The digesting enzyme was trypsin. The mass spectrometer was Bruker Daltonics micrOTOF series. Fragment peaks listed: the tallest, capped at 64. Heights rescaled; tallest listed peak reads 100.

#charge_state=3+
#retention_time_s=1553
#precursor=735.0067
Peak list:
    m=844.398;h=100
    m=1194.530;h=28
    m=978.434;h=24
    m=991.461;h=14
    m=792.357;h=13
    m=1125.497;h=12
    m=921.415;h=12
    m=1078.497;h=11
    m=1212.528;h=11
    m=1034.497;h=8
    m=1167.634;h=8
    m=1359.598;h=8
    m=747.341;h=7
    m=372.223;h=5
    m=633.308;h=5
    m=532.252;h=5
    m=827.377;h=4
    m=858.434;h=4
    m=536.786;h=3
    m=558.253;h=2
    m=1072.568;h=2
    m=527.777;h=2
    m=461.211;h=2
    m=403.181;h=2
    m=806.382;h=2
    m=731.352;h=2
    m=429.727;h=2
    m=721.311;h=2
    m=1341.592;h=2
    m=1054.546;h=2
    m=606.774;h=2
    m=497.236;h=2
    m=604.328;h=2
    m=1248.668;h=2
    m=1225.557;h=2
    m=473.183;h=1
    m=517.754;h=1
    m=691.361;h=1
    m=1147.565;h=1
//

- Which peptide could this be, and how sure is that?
  APYPEAYWFSFPNTC(+57.02)PQK
Confidence: 99%
Alternatives: none close

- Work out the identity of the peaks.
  [(372.223, "y3"), (532.252, "y4"), (558.253, "b5"), (721.311, "int(PYPEAY)"), (747.341, "y6"), (792.357, "b7"), (827.377, "y7-NH3"), (844.398, "y7"), (978.434, "b8"), (991.461, "y8"), (1078.497, "y9"), (1125.497, "b9"), (1194.530, "b10-H2O"), (1212.528, "b10"), (1225.557, "y10"), (1341.592, "b11-H2O"), (1359.598, "b11")]